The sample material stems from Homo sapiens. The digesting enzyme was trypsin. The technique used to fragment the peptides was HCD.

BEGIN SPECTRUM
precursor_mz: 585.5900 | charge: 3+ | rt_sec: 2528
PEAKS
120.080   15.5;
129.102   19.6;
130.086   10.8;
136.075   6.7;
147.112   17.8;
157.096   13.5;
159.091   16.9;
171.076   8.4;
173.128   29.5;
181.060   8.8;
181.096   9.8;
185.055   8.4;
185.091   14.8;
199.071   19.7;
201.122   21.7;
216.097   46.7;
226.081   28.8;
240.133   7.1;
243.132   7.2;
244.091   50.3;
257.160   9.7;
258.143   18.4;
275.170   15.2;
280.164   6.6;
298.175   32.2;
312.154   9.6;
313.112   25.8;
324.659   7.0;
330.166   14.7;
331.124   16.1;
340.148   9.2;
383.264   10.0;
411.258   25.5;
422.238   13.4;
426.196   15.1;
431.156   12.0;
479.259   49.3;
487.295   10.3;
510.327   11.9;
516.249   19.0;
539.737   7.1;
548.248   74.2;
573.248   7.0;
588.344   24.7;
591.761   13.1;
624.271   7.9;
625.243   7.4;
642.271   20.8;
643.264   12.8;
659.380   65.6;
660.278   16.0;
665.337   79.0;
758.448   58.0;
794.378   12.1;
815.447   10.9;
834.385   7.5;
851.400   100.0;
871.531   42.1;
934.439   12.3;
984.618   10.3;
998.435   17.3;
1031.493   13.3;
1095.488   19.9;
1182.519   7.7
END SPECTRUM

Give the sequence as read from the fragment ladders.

In neutral form, the 3+ precursor at m/z 585.5900 has a mass of 1753.748 Da.

y ions, from the C-terminus, starting at water plus a proton (19.018):
y1 147.112: +128.094 = K
y2 275.170: +128.058 = Q
y3 422.238: +147.068 = F
y4 479.259: +57.021 = G
y5 665.337: +186.078 = W
y6 794.378: +129.041 = E
y7 851.400: +57.022 = G
y8 998.435: +147.035 = M(+15.99)
y9 1095.488: +97.053 = P
y10 1182.519: +87.031 = S
From the final y ion to the full peptide (MH+): 572.24 = an open gap

Reading from the N-terminal end, the b series starts at a proton (1.007):
b2 244.091: +243.084 = a gap that fits D + Q, or E + N, or G + W (order open)
b3 331.124: +87.033 = S
b5 573.248: +242.124 = a gap that fits E + L/I, or K + N (order open)
b6 660.278: +87.030 = S

Sequence with mass gaps: [243.084 Da]S[242.124 Da]SPM[Oxidation]GEWGFQK.

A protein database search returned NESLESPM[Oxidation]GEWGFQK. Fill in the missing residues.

243.084 = NE (calculated 243.086)
242.124 = LE (calculated 242.127)
The peptide's calculated mass is 1753.762 Da.

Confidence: near certain, 99%
Interpreted peaks: 120.08 [imm F], 129.10 [y1-H2O], 130.09 [y1-NH3], 147.11 [y1], 157.10 [int SP-CO], 159.09 [imm W], 173.13 [int SL-CO], 185.09 [int SP], 201.12 [int SL], 216.10 [a2], 226.08 [b2-H2O], 240.13 [y4^2+], 243.13 [int LE], 244.09 [b2], 257.16 [y2-H2O], 258.14 [y2-NH3], 275.17 [y2], 312.15 [int ESL-H2O], 313.11 [b3-H2O], 324.66 [y5-NH3^2+], 330.17 [int ESL], 331.12 [b3], 422.24 [y3], 426.20 [b4-H2O], 431.16 [int PM[Oxidation]GE], 479.26 [y4], 516.25 [y9-CH4SO^2+], 539.74 [y9-NH3^2+], 548.25 [y9^2+], 573.25 [b5], 591.76 [y10^2+], 642.27 [b6-H2O], 660.28 [b6], 665.34 [y5], 794.38 [y6], 851.40 [y7], 934.44 [y8-CH4SO], 998.44 [y8], 1031.49 [y9-CH4SO], 1095.49 [y9], 1182.52 [y10]